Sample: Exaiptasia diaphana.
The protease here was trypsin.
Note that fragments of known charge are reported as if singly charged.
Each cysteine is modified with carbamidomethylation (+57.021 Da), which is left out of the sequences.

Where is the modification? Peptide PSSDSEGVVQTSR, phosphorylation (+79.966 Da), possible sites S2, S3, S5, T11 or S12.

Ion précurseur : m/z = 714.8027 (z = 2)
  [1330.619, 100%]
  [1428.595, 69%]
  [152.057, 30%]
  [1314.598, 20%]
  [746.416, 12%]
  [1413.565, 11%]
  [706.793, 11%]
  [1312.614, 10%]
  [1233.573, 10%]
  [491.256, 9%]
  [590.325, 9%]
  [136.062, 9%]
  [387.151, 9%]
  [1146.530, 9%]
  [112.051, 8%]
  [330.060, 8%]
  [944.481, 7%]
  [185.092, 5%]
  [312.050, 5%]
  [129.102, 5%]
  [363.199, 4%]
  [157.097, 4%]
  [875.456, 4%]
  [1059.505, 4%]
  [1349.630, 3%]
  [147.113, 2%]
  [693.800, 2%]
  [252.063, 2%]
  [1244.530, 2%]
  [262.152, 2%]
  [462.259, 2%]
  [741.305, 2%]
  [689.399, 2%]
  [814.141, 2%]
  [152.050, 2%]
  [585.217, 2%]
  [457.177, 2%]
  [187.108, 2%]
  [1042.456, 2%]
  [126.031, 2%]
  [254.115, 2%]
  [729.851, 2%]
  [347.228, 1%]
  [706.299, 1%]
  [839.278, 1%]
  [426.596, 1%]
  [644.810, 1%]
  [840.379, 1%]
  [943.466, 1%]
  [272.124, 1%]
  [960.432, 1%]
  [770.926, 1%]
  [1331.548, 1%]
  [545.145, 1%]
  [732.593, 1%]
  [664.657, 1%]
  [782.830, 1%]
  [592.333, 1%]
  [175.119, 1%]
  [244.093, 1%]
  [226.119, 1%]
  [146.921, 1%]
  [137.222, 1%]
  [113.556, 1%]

The modified residue is S5: PSSDS[Phospho]EGVVQTSR. With the modification on S5 there is a fit to b3 at 272.124, b4 at 387.151 and y9 at 1042.456; with it on S3 there is not. Ion(s) b2 at 185.092, b4 at 387.151 and y9 at 1042.456: match for S5, no match for S2. Ion evidence (y4 at 491.256, y5 at 590.325 and y7 at 746.416) fits S5, not T11.

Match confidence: 0.99
Labelled peaks: 175.119 y1 | 262.152 y2 | 363.199 y3 | 491.256 y4 | 590.325 y5 | 689.399 y6 | 746.416 y7 | 875.456 y8 | 1042.456 y9 | 1331.548 y12 | 185.092 b2 | 272.124 b3 | 387.151 b4 | 839.278 b8 | 944.481 y9-H3PO4 | 1059.505 y10-H3PO4 | 1146.530 y11-H3PO4 | 1233.573 y12-H3PO4 | 254.115 b3-H2O | 585.217 b6-H3PO4 | 741.305 b8-H3PO4 | 840.379 b9-H3PO4 | 157.097 a2 | 706.299 parent-NH3++ | 1428.595 parent